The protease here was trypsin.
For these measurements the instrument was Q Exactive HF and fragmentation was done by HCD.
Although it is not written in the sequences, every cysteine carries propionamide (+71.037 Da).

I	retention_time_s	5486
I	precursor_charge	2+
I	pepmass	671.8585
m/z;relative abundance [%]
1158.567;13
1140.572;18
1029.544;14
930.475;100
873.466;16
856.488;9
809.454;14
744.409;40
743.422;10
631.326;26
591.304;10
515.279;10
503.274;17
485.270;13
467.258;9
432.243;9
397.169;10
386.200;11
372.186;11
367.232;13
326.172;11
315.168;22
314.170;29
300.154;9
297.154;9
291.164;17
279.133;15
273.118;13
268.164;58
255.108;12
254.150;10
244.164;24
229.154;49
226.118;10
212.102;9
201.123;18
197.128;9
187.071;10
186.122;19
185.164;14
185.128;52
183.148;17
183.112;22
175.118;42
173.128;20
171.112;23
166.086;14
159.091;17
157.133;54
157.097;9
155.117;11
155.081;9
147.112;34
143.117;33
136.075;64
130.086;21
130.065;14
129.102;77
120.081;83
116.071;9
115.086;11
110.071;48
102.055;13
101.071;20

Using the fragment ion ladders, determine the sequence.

The precursor's neutral mass is 1341.702 Da, given m/z 671.8585 and charge 2+.

y ladder, starting at 19.018 for water plus a proton, read from the C-terminus:
y1 175.118: +156.100 = R
y3 432.243: +257.125 = a mass that would fit A + W, or E + K
y4 503.274: +71.031 = A
y5 631.326: +128.052 = Q
y6 744.409: +113.083 = L/I
y7 873.466: +129.057 = E
y8 930.475: +57.009 = G
y9 1029.544: +99.069 = V
y10 1158.567: +129.023 = a gap consistent with E
Spacing between the final y ion and MH+: 184.14 = a gap of unknown composition

b ladder from the N-terminus, baseline proton = 1.007:
b2 185.128: +184.121 = a mass that would fit A + L/I
b3 314.170: +129.042 = a gap consistent with E

These steps get as far as <184.121><129.042>VGELQA<257.125>R, leaving the gaps open. Mass does not tell L from I, so L stands for either.

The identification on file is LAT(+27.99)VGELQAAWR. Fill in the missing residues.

The gap of 184.121 is LA, calculated 184.121.
The gap of 129.042 is T(+27.99), calculated 129.043.
The gap of 257.125 is AW, calculated 257.116.
Total: 1341.704 Da calculated, 1341.702 Da from the precursor.

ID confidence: highly likely, 85%
Assignments: y8 at 930.475; a2 at 157.133; b2 at 185.128; y1 at 175.118; y6 at 744.409; b3 at 314.170; y5 at 631.326; Q immonium at 101.071; y10-H2O at 1140.572; y4 at 503.274; W immonium at 159.091; y7 at 873.466; y9 at 1029.544; E immonium at 102.055; y10 at 1158.567; y9++ at 515.279; y3 at 432.243; internal AT(+27.99)V at 300.154